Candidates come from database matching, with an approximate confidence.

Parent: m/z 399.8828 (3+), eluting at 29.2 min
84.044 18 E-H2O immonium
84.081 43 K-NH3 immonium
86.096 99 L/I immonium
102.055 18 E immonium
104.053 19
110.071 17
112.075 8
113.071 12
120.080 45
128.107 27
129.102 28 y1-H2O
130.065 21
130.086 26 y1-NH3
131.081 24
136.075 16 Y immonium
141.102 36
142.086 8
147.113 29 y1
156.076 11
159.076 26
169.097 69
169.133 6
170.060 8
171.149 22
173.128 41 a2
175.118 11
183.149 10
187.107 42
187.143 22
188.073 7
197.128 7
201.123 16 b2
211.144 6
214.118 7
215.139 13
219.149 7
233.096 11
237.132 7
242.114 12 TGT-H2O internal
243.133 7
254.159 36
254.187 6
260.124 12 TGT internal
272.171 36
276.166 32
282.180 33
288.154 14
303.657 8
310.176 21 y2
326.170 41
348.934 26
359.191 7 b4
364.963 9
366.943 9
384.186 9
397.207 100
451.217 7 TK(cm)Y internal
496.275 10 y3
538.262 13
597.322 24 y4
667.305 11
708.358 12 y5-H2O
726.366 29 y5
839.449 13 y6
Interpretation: VTGTLETK(cm)YK, medium, 75%
Neutral mass: 1196.627 Da

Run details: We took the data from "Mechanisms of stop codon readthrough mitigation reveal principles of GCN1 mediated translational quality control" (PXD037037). Organisms in this study: Caenorhabditis elegans and Homo sapiens. Worm lysates were used for GFP-Trap or UV-crosslinked biotinylated-probe mRNA pull-down. Bound proteins were digested on-bead with the iST kit (trypsin) and measured label-free on a Q Exactive HF. The enzyme used for digestion was trypsin. Measured on Q Exactive HF (HCD).